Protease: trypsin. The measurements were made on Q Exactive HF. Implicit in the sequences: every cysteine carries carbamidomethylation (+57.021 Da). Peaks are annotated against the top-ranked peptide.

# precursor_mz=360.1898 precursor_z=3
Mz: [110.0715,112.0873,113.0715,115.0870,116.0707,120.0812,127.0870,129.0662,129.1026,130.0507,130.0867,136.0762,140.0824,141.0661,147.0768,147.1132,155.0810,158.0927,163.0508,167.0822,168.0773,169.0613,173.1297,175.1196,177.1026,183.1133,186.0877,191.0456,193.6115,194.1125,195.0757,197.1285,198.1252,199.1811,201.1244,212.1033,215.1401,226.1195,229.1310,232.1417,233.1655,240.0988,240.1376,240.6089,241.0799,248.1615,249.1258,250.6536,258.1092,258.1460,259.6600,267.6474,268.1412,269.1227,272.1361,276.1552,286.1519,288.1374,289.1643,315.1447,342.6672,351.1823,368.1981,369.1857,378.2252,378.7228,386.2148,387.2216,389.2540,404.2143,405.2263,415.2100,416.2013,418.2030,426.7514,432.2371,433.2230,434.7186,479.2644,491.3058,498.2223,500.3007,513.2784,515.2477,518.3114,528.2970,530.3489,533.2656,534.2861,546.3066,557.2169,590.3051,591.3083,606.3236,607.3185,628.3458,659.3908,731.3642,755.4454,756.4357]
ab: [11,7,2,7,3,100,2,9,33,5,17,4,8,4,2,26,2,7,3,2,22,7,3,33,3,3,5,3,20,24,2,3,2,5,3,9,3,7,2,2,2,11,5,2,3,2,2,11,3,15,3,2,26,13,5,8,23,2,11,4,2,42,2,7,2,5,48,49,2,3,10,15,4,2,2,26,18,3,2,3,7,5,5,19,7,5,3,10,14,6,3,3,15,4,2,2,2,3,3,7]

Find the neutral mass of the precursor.
M = (m/z − 1.00728) × 3 = 1077.548 Da.

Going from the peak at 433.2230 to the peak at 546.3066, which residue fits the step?
For a gap of 113.0836, the match is leucine or isoleucine (L/I), with residue mass 113.0841.

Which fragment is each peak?
y1 +K 147.1132
y2 +E 276.1552
y3 +Q 404.2143
y4 +E 533.2656
b2 +ER 286.1519
b3 +F 433.2230
b4 +I 546.3066
y1-H2O 129.1026
y1-NH3 130.0867
y2-H2O 258.1460
y4-H2O 515.2477
b2-H2O 268.1412
b2-NH3 269.1227
b3-H2O 415.2100
b4-H2O 528.2970
a3 405.2263
a4 518.3114
Imm-R-NH3 112.0873
Imm-F 120.0812

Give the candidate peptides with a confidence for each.
ERFIEQEK
P(correct): 0.99